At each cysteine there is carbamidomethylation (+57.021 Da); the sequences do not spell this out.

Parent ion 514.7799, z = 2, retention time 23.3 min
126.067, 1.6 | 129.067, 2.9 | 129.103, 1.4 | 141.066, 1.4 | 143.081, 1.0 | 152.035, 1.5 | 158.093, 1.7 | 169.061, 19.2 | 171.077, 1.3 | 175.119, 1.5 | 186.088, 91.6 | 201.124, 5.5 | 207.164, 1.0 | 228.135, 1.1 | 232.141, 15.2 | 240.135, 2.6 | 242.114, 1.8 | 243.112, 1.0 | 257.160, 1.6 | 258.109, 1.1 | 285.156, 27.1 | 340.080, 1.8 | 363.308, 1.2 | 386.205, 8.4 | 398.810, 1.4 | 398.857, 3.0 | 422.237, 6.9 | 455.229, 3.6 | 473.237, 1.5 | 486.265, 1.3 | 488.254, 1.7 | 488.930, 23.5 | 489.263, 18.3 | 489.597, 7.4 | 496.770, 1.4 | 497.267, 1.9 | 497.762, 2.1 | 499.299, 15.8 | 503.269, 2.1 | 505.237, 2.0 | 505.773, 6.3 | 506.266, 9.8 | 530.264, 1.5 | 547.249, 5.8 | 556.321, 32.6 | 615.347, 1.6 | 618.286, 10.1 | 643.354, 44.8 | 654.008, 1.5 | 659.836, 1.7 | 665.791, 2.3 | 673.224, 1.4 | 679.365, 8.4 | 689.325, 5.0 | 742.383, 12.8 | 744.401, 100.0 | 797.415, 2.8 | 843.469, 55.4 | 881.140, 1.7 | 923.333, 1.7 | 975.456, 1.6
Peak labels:
* 175.12 = y1 +R
* 232.14 = y2 +G
* 499.30 = y5 +PAV
* 556.32 = y6 +G
* 643.35 = y7 +S
* 744.40 = y8 +T
* 843.47 = y9 +V
* 422.24 = y9 2+
* 486.27 = y10 2+ +Q
* 186.09 = b2 +GQ
* 285.16 = b3 +V
* 386.21 = b4 +T
* 473.24 = b5 +S
* 530.26 = b6 +G
* 797.42 = b9 +PAV
* 169.06 = b2-NH3
* 455.23 = b5-H2O
* 158.09 = a2
* 257.16 = a3
* 505.77 = prec-H2O 2+
* 506.27 = prec-NH3 2+
* 201.12 = VT internal
* 228.14 = QV internal
* 242.11 = SGP internal
Best match: GQVTSGPAVGR - almost certain
Calculated mass: 1027.5411 Da | Error: +4.1 ppm | Explained intensity: 76% | Source protein: Coiled-coil domain-containing protein 40 (CCDC40, Q4G0X9) | Location: 173-183 | Species: Homo sapiens | Order not fixed by the main ion series: P7-V9

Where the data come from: Sampled organism(s): Homo sapiens. Acquired with HCD fragmentation.